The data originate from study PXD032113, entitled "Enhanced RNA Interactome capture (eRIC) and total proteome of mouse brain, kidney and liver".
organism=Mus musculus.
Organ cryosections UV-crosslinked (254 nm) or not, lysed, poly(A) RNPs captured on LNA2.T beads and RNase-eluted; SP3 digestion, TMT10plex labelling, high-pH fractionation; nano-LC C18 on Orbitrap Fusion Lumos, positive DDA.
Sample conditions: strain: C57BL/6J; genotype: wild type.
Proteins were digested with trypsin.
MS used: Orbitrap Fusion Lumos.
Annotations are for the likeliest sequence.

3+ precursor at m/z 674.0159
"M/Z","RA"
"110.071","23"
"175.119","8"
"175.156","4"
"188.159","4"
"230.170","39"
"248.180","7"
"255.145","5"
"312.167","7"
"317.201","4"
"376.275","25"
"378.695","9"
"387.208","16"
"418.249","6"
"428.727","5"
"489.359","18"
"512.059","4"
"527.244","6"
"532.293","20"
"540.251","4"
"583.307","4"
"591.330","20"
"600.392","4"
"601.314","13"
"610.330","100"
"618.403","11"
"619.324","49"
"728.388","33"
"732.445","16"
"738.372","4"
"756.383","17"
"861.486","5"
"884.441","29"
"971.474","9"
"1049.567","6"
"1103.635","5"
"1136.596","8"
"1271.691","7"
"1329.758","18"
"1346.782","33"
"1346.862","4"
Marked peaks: y1+ +K[+229.1629] 376.275, y2+ +L 489.359, y3+ +E 618.403, y4+ +N 732.445, y5+ +E 861.486, y7+ +ST 1049.567, y8+ +S 1136.596, b1+ +[+229.1629]-S 317.201, b2+ +T 418.249, b3+ +N 532.293, b4+ +S 619.324, b5+ +H 756.383, b5++ 378.695, b6+ +Q 884.441, b7+ +S 971.474, y3-H2O+ 600.392, b4-H2O+ 601.314, b5-H2O+ 738.372, a4+ 591.330, a5+ 728.388, Imm-H 110.071, whole tag 230.170
ID: [+229.1629]-STNSHQSSTENELK[+229.1629]
Posterior probability: 99%
Calculated monoisotopic mass: 2019.0275 Da | Error: -0.8 ppm | Share of listed intensity explained: 60% | Backbone bonds with an ion: 12 of 13 | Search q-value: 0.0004 | Order not shown by the fragments: S8-T9